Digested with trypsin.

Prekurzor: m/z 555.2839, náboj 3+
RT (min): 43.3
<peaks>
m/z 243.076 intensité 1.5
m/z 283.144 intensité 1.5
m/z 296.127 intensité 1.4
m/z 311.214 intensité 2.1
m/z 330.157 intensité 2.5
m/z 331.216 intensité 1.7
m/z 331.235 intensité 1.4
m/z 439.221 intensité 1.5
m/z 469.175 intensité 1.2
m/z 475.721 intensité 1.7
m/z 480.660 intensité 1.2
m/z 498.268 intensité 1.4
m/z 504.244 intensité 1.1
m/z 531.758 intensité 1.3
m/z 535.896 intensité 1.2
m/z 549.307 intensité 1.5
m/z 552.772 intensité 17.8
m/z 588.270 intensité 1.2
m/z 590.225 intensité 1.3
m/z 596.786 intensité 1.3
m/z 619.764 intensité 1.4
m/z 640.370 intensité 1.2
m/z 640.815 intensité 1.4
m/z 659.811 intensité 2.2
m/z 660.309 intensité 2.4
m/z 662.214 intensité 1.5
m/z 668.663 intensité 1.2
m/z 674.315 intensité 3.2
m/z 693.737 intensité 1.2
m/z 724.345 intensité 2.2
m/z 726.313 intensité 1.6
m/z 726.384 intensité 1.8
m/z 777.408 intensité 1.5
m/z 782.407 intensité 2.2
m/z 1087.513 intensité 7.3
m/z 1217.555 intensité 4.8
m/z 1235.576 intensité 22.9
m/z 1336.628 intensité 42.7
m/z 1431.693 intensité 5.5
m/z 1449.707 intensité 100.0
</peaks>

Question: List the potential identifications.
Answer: TILTMPETMSVERR
Confidence: 98%

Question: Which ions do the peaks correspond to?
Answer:
ion	m/z
y12	1449.707
y11	1336.628
y10	1235.576
y9^2	552.772
b10-18	1087.513
y12-18	1431.693
y10-18	1217.555
y11-17^2	660.309
y11-18^2	659.811
y2	331.216
y6	777.408
y8^2	504.244

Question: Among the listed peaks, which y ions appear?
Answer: y2, y6, y8, y9, y10, y11 and y12.

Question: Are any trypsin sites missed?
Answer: The enzyme failed to cut after R13, giving a count of 1.

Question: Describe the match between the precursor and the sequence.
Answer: Calculated m/z: 555.2884; error: -8.1 ppm.

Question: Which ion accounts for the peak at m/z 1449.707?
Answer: The peak at m/z 1449.707 comes from y12, that is, the last 12 residues (LTMPETMSVERR), charge 1+.